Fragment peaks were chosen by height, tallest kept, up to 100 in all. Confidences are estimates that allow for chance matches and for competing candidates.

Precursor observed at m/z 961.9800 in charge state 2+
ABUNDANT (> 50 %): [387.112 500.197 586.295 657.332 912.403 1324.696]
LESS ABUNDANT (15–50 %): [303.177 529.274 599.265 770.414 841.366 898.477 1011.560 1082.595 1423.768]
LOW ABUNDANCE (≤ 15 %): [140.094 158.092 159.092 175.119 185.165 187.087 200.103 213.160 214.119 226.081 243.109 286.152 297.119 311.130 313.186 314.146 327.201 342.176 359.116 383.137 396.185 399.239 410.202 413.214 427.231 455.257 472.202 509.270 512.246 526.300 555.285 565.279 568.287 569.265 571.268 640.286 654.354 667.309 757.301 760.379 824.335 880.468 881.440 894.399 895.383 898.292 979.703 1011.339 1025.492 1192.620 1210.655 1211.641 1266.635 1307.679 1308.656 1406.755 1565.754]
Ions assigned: 586.30 y5, 500.20 b4, 387.11 b3, 657.33 y6, 1324.70 y12, 912.40 b8, 1011.56 y9, 898.48 y8, 770.41 y7, 1082.60 y10, 599.27 b5, 529.27 y4, 841.37 b7, 303.18 y2, 1423.77 y13, 1210.66 y11, 314.15 internal-NQA, 472.20 a4, 243.11 internal-NQ, 359.12 a3, 175.12 y1, 1307.68 y12-NH3, 427.23 internal-NQAL, 895.38 b8-NH3, 1266.64 b11, 881.44 y8-NH3, 569.27 y5-NH3, 342.18 internal-VNQ, 1025.49 b9, 571.27 a5, 159.09 Imm-W, 880.47 y8-H2O, 185.17 internal-LV-CO, 413.21 internal-VNQA, 824.34 b7-NH3, 214.12 internal-VN, 213.16 internal-LV, 894.40 b8-H2O, 327.20 internal-LVN, 512.25 y4-NH3, 313.19 internal-QAL, 200.10 internal-QA, 158.09 y1-NH3, 286.15 y2-NH3, 399.24 internal-WLV, 568.29 y5-H2O
Possible sequences:
  C[+39.9949]GWLVNQALQIAGPEQR (more likely than not, 70%)
Observed mass: 1921.945 Da

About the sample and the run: The material is from Verticillium dahliae JR2. The sample: strain: JR2; material: mycelium; medium: simulated xylem medium; time: 2 days; extract: GFP pull-down eluate. For digestion, trypsin was used. Note that the instrument was Q Exactive HF. Note that fragments of known charge are reported as if singly charged.